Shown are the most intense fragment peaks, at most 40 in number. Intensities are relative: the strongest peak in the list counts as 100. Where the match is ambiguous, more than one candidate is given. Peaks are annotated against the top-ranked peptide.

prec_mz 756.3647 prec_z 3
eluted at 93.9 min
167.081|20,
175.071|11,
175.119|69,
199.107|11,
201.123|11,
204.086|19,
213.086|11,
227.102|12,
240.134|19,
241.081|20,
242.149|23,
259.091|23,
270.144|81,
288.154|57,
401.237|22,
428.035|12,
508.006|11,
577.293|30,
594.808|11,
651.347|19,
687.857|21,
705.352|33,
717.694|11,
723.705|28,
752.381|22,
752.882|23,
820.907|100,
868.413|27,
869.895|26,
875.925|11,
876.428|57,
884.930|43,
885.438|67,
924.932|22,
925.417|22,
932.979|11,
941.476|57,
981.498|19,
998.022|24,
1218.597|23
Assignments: 175.119 (y(1)+) | 577.293 (y(5)+) | 705.352 (y(6)+) | 868.413 (y(7)+) | 981.498 (y(8)+) | 869.895 (y(14)++) | 175.071 (b(2)+) | 288.154 (b(3)+) | 401.237 (b(4)+) | 687.857 (y(12)-H3PO4++) | 752.381 (y(13)-H3PO4++) | 820.907 (y(14)-H3PO4++) | 884.930 (y(15)-H3PO4++) | 925.417 (y(15)-NH3++) | 941.476 (y(16)-H3PO4++) | 998.022 (y(17)-H3PO4++) | 270.144 (b(3)-H2O+) | 594.808 (b(11)-H3PO4++) | 651.347 (b(12)-H3PO4++) | 723.705 (precursor-H3PO4+++) | 201.123 (internal SI) | 242.149 (internal LQ) | 752.882 (y(13)-H3PO4++ isotope) | 885.438 (y(15)-H3PO4++ isotope)
Candidate peptides:
1. SSILQHERPAS(+79.97)LYQSSIDR (confidence 99%)
Modifications: phosphorylation on S11
Formula: C93H152N29O35P
Mass error: -0.9 ppm
Explained intensity: 74%
Cleavages seen: 9 of 18
Measured neutral mass: 2266.072 Da

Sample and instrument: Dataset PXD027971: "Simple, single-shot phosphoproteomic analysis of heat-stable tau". Species in the dataset: Macaca mulatta and Rattus norvegicus. Recorded for this sample: material: dorsolateral prefrontal cortex; time: 7 years of age; age group: young; extract: heat-stable fraction, TiO2 phosphopeptide enrichment. The sample was digested using trypsin. These spectra were measured on Q Exactive.